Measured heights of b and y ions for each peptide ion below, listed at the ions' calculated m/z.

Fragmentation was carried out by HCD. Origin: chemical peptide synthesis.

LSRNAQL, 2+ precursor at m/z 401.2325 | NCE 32
132.10 [75%][y1] 201.12 [11%][b2] 271.66 [17%][b5^2+]
357.22 [17%][b3] 471.27 [47%][b4] 542.30 [85%][b5]
601.34 [17%][y5] 670.36 [100%][b6] 688.37 [58%][y6]

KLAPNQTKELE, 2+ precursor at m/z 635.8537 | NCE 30
148.06 [21%][y1] 242.19 [26%][b2] 261.14 [44%][y2]
313.22 [72%][b3] 479.75 [19%][y8^2+] 505.79 [54%][b9^2+]
515.26 [28%][y9^2+] 518.28 [15%][y4] 562.33 [68%][b10^2+]
619.33 [13%][y5] 652.38 [10%][b6] 747.39 [7%][y6]
753.43 [14%][b7] 861.43 [7%][y7] 881.52 [28%][b8]
958.48 [100%][y8] 1010.56 [29%][b9] 1029.52 [64%][y9]
1142.61 [21%][y10]

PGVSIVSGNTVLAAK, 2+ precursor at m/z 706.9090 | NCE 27
147.11 [8%][y1] 155.08 [29%][b2] 218.15 [9%][y2]
254.15 [40%][b3] 289.19 [14%][y3] 341.18 [28%][b4]
402.27 [13%][y4] 454.27 [34%][b5] 501.34 [3%][y5]
553.33 [25%][b6] 602.39 [3%][y6] 640.37 [9%][b7]
697.39 [4%][b8] 716.43 [4%][y7] 773.45 [33%][y8]
860.48 [88%][y9] 912.48 [4%][b10] 959.55 [100%][y10]
1011.55 [6%][b11] 1072.64 [25%][y11] 1124.63 [6%][b12]
1159.67 [44%][y12] 1195.67 [4%][b13] 1258.74 [5%][y13]
1266.71 [4%][b14] 1315.76 [6%][y14]

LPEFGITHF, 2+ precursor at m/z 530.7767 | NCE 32
166.09 [34%][y1] 211.14 [21%][b2] 303.15 [34%][y2]
340.19 [7%][b3] 404.19 [27%][y3] 474.23 [100%][y8^2+]
544.28 [5%][b5] 574.30 [29%][y5] 721.37 [58%][y6]
850.41 [42%][y7] 947.46 [24%][y8]

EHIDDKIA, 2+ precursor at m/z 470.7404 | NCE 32
203.14 [20%][y2] 267.11 [100%][b2] 380.19 [31%][b3]
406.22 [11%][y7^2+] 495.22 [12%][b4] 610.25 [20%][b5]
674.37 [10%][y6] 738.34 [23%][b6]

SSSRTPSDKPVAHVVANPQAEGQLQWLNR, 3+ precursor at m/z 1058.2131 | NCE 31
175.12 [9%][y1] 289.16 [7%][y2] 402.25 [8%][y3]
418.20 [9%][b4] 519.25 [12%][b5] 588.33 [17%][y4]
607.31 [5%][b12^2+] 675.84 [85%][b13^2+] 716.38 [20%][y5]
720.37 [11%][y12^2+] 725.38 [100%][b14^2+] 774.91 [63%][b15^2+]
810.43 [33%][b16^2+] 818.36 [87%][b8] 829.47 [9%][y6]
867.45 [58%][b17^2+] 915.98 [5%][b18^2+] 946.46 [22%][b9]
980.01 [5%][b19^2+] 980.51 [8%][y17^2+] 1014.55 [33%][y8]
1015.52 [18%][b20^2+] 1016.03 [8%][y18^2+] 1080.05 [6%][b21^2+]
1142.58 [13%][b11] 1143.59 [22%][y9] 1178.14 [8%][y21^2+]
1213.62 [19%][b12] 1214.63 [39%][y10] 1229.13 [4%][b24^2+]
1327.69 [5%][y24^2+] 1342.69 [8%][y11] 1350.68 [5%][b13]
1439.74 [94%][y12] 1553.78 [30%][y13] 1624.82 [33%][y14]
1723.89 [23%][y15] 1733.89 [7%][b17] 1822.96 [6%][y16]

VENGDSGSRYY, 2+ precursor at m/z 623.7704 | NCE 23
182.08 [10%][y1] 229.12 [100%][b2] 343.16 [18%][b3]
345.14 [13%][y2] 400.18 [6%][b4] 451.70 [5%][b9^2+]
501.25 [4%][y3] 509.71 [45%][y9^2+] 515.21 [16%][b5]
533.23 [20%][b10^2+] 574.24 [20%][y10^2+] 588.28 [7%][y4]
602.24 [5%][b6] 645.30 [26%][y5] 659.26 [1%][b7]
732.33 [34%][y6] 746.30 [1%][b8] 847.36 [14%][y7]
902.40 [8%][b9] 904.38 [27%][y8] 1018.42 [79%][y9]
1065.46 [4%][b10] 1147.47 [9%][y10]

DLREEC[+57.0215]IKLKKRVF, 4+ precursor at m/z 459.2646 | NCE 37
166.09 [49%][y1] 193.11 [4%][b3^2+] 229.12 [13%][b2]
257.63 [4%][b4^2+] 265.15 [4%][y2] 275.18 [6%][y4^2+]
322.16 [4%][b5^2+] 339.23 [11%][y5^2+] 385.22 [30%][b3]
395.77 [28%][y6^2+] 397.92 [8%][y9^3+] 421.26 [47%][y3]
459.82 [77%][y7^2+] 514.26 [26%][b4] 516.36 [38%][y8^2+]
523.97 [13%][b12^3+] 535.98 [85%][y12^3+] 549.35 [100%][y4]
556.99 [6%][b13^3+] 573.67 [32%][y13^3+] 579.30 [4%][b9^2+]
596.37 [40%][y9^2+] 643.30 [40%][b5] 660.89 [8%][y10^2+]
677.45 [98%][y5] 725.42 [6%][y11^2+] 790.53 [96%][y6]
803.34 [17%][b6] 916.42 [8%][b7] 918.62 [30%][y7]
1044.51 [2%][b8]

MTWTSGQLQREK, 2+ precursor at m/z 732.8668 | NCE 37
147.11 [10%][y1] 233.10 [19%][b2] 419.17 [3%][b3]
429.74 [5%][y7^2+] 432.26 [14%][y3] 473.26 [6%][y8^2+]
523.78 [10%][y9^2+] 560.32 [16%][y4] 616.82 [10%][y10^2+]
667.35 [3%][y11^2+] 673.40 [17%][y5] 801.46 [11%][y6]
858.48 [43%][y7] 945.51 [98%][y8] 1046.56 [100%][y9]
1232.64 [35%][y10] 1333.69 [6%][y11]

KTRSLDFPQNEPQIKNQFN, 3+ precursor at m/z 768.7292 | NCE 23
133.06 [11%][y1] 280.13 [6%][y2] 351.20 [4%][b6^2+]
408.19 [1%][y3] 424.73 [8%][b7^2+] 473.26 [8%][b8^2+]
494.76 [32%][y8^2+] 522.23 [1%][y4] 537.29 [24%][b9^2+]
594.31 [21%][b10^2+] 650.33 [25%][y5] 658.83 [100%][b11^2+]
701.39 [18%][b6] 707.36 [5%][b12^2+] 728.86 [16%][y12^2+]
771.39 [12%][b13^2+] 802.40 [9%][y13^2+] 827.93 [21%][b14^2+]
848.46 [22%][b7] 891.98 [6%][b15^2+] 949.00 [4%][b16^2+]
988.52 [45%][y8] 1013.03 [14%][b17^2+] 1073.57 [8%][b9]
1086.56 [5%][b18^2+] 1088.54 [1%][y18^2+] 1117.56 [2%][y9]
1187.62 [2%][b10] 1231.61 [2%][y10] 1316.66 [9%][b11]

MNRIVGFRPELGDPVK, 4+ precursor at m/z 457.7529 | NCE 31
147.11 [56%][y1] 172.12 [3%][y3^2+] 201.60 [6%][b3^2+]
246.18 [10%][y2] 258.14 [7%][b4^2+] 343.23 [100%][y3]
402.19 [33%][b3] 457.58 [3%][b12^3+] 487.77 [3%][b8^2+]
515.28 [39%][y5] 528.31 [6%][y14^3+] 566.32 [64%][y15^3+]
579.32 [10%][y10^2+] 600.82 [31%][b10^2+] 607.83 [80%][y11^2+]
614.34 [1%][b5] 628.37 [4%][y6] 657.36 [21%][y12^2+]
671.37 [3%][b6] 685.87 [13%][b12^2+] 713.91 [3%][y13^2+]
743.39 [24%][b13^2+] 757.41 [3%][y7] 791.91 [3%][b14^2+]
854.46 [7%][y8]

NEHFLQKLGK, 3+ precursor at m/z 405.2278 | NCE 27
147.11 [23%][y1] 159.11 [4%][y3^2+] 204.13 [70%][y2]
223.16 [6%][y4^2+] 244.09 [11%][b2] 264.61 [1%][b4^2+]
287.19 [3%][y5^2+] 317.22 [81%][y3] 321.16 [2%][b5^2+]
343.73 [9%][y6^2+] 381.15 [26%][b3] 417.27 [29%][y7^2+]
445.31 [53%][y4] 449.23 [2%][b7^2+] 485.80 [100%][y8^2+]
505.77 [5%][b8^2+] 528.22 [31%][b4] 534.29 [3%][b9^2+]
550.32 [24%][y9^2+] 573.37 [32%][y5] 641.30 [22%][b5]
686.46 [28%][y6] 769.36 [7%][b6] 833.52 [26%][y7]
897.46 [2%][b7]

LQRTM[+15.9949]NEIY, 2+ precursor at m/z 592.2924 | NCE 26
182.08 [23%][y1] 242.15 [5%][b2] 295.17 [13%][y2]
380.69 [9%][b6^2+] 398.25 [5%][b3] 445.21 [100%][b7^2+]
501.76 [27%][b8^2+] 646.33 [8%][b5] 760.38 [8%][b6]
889.42 [72%][b7] 942.43 [7%][y7] 1002.50 [31%][b8]
1070.49 [3%][y8]